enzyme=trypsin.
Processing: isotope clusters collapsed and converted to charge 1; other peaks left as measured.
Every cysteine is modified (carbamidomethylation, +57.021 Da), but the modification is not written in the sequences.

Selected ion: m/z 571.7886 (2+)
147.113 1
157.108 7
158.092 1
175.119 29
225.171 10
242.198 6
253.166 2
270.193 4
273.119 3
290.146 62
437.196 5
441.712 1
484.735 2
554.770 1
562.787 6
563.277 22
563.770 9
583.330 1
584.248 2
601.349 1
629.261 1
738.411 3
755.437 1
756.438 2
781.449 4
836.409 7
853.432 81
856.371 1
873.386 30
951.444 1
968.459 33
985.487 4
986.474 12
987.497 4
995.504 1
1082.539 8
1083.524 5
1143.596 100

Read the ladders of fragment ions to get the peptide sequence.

The precursor ion (m/z 571.7886, charge 2+) has a neutral mass of 1141.563 Da.

Starting from water plus a proton (19.018), the y series reads from the C-terminus:
y1 175.119: +156.101 = R
y2 290.146: +115.027 = D
y(n) 629.261: +339.115 = a gap that this step does not resolve
y(n) 873.386: +244.125 = a gap (could be F + P, or L/I + M, in either order)
y(n) 986.474: +113.088 = L/I
From the final y ion to the whole peptide (MH+): 156.10 = R

b series from the N-terminal end, starting value H+ (1.007):
b2 270.193: +269.186 = a gap (could be L/I + R, in either order)
b(n) 601.349: +331.156 = a gap that this step does not resolve
b(n) 738.411: +137.062 = H
b(n) 853.432: +115.021 = D
b(n) 968.459: +115.027 = D
The whole peptide (MH+ - H2O) lies 156.10 above the last b ion, matching R

From b 601.349, y 629.261 and the neutral mass: 87.03 = S

So far the sequence reads RL[244.125]SHDDR, with masses in place of the unread parts. L stands for leucine or isoleucine, which have the same mass.

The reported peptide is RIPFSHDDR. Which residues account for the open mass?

Gap 244.125 -> PF (244.121)
Peptide mass: 1141.563 Da (calculated).

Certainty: very strong, 99%
What each peak is:
175.119 → y1
290.146 → y2
629.261 → y5
873.386 → y7
437.196 → y7++
986.474 → y8
270.193 → b2
601.349 → b5
738.411 → b6
853.432 → b7
968.459 → b8
484.735 → b8++
157.108 → y1-H2O
158.092 → y1-NH3
273.119 → y2-NH3
253.166 → b2-NH3
583.330 → b5-H2O
836.409 → b7-NH3
242.198 → a2
562.787 → parent-H2O++
563.277 → parent-NH3++
584.248 → PFSHD internal